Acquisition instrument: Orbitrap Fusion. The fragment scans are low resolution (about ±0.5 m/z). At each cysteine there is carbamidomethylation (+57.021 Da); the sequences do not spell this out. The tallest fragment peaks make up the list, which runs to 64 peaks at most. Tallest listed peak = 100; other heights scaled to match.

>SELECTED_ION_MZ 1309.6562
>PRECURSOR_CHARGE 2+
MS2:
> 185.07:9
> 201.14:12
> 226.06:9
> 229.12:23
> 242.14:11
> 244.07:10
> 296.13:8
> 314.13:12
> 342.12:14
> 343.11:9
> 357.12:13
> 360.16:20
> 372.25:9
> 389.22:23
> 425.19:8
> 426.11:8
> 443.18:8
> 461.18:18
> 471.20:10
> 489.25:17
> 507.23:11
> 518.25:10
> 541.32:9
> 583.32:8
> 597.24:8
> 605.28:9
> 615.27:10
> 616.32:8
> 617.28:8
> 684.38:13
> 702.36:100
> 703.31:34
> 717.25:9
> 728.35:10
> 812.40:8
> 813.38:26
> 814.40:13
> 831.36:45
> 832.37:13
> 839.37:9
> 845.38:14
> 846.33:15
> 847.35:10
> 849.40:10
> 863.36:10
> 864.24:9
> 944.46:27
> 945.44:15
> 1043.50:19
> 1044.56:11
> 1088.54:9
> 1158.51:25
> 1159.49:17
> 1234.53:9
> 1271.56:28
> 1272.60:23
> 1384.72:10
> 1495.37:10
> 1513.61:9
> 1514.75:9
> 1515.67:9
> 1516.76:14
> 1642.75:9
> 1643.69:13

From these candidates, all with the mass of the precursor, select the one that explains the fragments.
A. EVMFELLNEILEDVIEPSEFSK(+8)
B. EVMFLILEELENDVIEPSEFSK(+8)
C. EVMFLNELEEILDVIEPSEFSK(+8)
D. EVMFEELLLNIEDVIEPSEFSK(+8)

Candidate C: EVMFLNELEEILDVIEPSEFSK(+8).

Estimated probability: 99%
Peaks accounted for: a2+ (201.14); b2+ (229.12); y2+ (242.14); b3-H2O+ (342.12); b3+ (360.16); y3-NH3+ (372.25); y3+ (389.22); b4-H2O+ (489.25); b4+ (507.23); y4+ (518.25); y5+ (605.28); y6+ (702.36); y6+ M+1 (703.31); b6-NH3+ (717.25); y7-H2O+ (813.38); y7-H2O+ M+1 (814.40); y7+ (831.36); y7+ M+1 (832.37); b7-H2O+ (845.38); b7-NH3+ (846.33); b7-NH3+ M+1 (847.35); b7+ (863.36); y8+ (944.46); y8+ M+1 (945.44); y9+ (1043.50); y9+ M+1 (1044.56); b9-NH3+ (1088.54); y10+ (1158.51); y10+ M+1 (1159.49); b10+ (1234.53); y11+ (1271.56); y11+ M+1 (1272.60); y12+ (1384.72); y13+ (1513.61); y13+ M+1 (1514.75); y14+ (1642.75)